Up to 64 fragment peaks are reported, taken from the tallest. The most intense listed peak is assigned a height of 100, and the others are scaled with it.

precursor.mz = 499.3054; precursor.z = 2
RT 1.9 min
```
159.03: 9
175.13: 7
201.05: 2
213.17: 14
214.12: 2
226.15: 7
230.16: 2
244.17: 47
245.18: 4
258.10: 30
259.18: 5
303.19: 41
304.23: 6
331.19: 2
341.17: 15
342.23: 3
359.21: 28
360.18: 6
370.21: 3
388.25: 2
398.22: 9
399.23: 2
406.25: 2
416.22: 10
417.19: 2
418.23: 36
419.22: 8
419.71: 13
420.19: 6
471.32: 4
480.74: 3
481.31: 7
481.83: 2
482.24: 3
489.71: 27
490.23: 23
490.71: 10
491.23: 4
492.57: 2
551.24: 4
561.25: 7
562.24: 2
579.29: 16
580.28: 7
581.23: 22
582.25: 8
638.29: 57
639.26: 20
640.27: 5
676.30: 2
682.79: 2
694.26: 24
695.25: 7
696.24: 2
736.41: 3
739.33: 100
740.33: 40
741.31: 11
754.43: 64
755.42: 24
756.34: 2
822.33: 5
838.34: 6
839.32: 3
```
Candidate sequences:
1. TGTVGKLPPK: 75%
2. TGVTGKLPPK: 5%
Identified fragments for the first candidate: 159.03 b2 | 226.15 y2-H2O | 244.17 y2 | 331.19 a4 | 341.17 y3 or b4-H2O | 359.21 b4 | 360.18 b4 isotope | 388.25 a5 | 398.22 b5-H2O | 416.22 b5 | 417.19 b5 isotope | 490.23 p-H2O++ | 736.41 b8-H2O | 754.43 b8 | 755.42 b8 isotope

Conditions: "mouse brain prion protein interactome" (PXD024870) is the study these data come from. Species sampled: Mus musculus. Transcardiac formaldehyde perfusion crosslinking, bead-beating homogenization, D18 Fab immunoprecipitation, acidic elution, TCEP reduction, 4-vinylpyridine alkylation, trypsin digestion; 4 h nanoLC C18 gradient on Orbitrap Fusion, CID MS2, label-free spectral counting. The sample: material: brain; genotype: wild type; treatment: formaldehyde perfusion crosslinking; extract: PrP co-immunoprecipitate (D18 antibody). Digestion was done with trypsin. Instrument used: Orbitrap Fusion ETD. Fragmentation used: CID. Fragments were measured at unit resolution, so match them within 0.5 m/z.